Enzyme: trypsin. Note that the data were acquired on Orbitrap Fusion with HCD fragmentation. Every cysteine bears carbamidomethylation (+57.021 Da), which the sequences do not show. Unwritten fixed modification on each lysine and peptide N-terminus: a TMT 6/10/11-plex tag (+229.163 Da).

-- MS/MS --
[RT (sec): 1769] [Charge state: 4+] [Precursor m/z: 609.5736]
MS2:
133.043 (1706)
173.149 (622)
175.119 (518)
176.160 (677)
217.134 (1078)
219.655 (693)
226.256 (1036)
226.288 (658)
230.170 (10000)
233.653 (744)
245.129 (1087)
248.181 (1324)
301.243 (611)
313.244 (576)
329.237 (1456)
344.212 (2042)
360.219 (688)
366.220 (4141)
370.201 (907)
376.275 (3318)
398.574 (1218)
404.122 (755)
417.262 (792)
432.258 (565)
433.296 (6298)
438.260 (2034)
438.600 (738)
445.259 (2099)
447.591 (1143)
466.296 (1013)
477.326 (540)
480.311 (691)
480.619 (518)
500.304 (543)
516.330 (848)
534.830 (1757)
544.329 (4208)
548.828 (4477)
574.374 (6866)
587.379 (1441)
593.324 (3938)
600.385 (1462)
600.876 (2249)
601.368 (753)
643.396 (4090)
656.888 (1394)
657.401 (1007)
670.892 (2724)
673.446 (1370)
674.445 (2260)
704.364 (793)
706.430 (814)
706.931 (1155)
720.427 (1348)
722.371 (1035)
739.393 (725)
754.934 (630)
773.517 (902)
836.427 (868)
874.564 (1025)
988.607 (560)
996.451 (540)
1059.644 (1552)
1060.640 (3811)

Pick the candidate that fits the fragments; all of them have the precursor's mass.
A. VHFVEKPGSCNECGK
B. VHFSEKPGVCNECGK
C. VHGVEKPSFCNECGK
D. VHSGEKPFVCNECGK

D
Matched b and y ions by option: 11 for A, 13 for B, 11 for C and 17 for D.

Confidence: very strong, 99%
Fragment ions: 133.043 -> immonium C(cam), 230.170 -> tag ion, 233.653 -> b2^2+, 301.243 -> a1, 329.237 -> b1, 366.220 -> b6^3+, 370.201 -> b5^2+, 376.275 -> y1, 398.574 -> b7^3+, 404.122 -> internal CNE, 433.296 -> y2, 447.591 -> b8^3+, 466.296 -> b2, 480.619 -> b9^3+, 544.329 -> internal GEK, 548.828 -> b6^2+, 593.324 -> y3, 670.892 -> b8^2+, 704.364 -> y4-H2O, 720.427 -> b9^2+, 722.371 -> y4, 739.393 -> b5, 996.451 -> y6